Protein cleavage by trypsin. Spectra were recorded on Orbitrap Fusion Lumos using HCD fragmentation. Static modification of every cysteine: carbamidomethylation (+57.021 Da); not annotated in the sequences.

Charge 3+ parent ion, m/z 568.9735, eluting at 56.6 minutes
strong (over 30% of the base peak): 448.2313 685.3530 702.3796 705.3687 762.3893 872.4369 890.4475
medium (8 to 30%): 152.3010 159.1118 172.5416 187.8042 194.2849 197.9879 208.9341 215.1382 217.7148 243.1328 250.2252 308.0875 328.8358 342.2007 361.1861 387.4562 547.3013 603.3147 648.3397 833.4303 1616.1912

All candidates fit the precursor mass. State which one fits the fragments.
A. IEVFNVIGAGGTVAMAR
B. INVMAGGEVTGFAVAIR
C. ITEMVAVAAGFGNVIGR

IEVFNVIGAGGTVAMAR (A).

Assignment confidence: very strong, 99%
Ions assigned:
* 448.2313 = y4
* 547.3013 = y5
* 705.3687 = y7
* 762.3893 = y8
* 833.4303 = y9
* 890.4475 = y10
* 243.1328 = b2
* 342.2007 = b3
* 603.3147 = b5
* 702.3796 = b6
* 872.4369 = y10-H2O
* 685.3530 = b6-NH3
* 215.1382 = a2
* 361.1861 = internal VFN